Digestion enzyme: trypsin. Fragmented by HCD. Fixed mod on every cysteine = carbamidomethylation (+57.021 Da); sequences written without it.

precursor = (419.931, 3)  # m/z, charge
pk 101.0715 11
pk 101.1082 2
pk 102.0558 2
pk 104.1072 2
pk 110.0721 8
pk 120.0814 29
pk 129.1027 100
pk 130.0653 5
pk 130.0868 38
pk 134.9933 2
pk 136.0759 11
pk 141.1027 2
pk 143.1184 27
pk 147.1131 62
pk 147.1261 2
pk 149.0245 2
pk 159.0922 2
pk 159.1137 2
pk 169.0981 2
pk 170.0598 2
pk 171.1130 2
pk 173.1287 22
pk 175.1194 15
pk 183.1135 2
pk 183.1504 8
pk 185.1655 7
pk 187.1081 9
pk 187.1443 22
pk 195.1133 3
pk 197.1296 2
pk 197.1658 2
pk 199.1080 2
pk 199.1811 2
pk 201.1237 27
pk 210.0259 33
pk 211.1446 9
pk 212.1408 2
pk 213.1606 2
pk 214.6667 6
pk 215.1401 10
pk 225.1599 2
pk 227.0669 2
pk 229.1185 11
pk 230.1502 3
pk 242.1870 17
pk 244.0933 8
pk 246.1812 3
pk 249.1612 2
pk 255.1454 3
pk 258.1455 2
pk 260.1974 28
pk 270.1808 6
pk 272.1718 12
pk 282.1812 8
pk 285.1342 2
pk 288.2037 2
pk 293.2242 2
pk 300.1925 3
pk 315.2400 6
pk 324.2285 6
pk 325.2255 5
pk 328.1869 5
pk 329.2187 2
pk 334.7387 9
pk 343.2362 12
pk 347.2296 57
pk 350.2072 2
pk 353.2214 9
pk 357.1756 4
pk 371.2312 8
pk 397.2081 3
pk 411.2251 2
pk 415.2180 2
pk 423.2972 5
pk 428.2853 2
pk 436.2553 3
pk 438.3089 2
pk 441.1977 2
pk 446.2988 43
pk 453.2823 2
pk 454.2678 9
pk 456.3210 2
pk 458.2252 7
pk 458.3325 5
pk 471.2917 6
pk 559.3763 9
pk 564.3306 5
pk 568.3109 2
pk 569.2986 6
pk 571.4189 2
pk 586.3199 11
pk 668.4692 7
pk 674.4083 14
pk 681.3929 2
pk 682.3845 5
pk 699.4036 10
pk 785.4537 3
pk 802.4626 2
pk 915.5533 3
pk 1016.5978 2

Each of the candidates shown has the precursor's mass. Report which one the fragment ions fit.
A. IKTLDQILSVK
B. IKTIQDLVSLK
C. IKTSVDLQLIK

Candidate B, IKTIQDLVSLK. The counts of b and y ions that match are 12 for A, 14 for B and 7 for C.

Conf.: very high, 99%
Fragment matches:
Imm-Q 101.0715
Imm-K 101.1082
y1-18 129.1027
y1-17 130.0868
y1 147.1131
y4-17^2+ 215.1401
b2-17 225.1599
b2 242.1870
y2 260.1974
internal LVS-18 282.1812
internal LVS 300.1925
a3 315.2400
b3-18 325.2255
internal DLV 328.1869
y3-18 329.2187
b3 343.2362
y3 347.2296
b6^2+ 350.2072
internal IQD 357.1756
internal DLVS 415.2180
y4-18 428.2853
b4-18 438.3089
y4 446.2988
b4 456.3210
internal TIQD 458.2252
internal KTIQ 471.2917
y5 559.3763
y10-17^2+ 564.3306
y6 674.4083
b6-18 681.3929
b6-17 682.3845
b6 699.4036
y7 802.4626
y8 915.5533
y9 1016.5978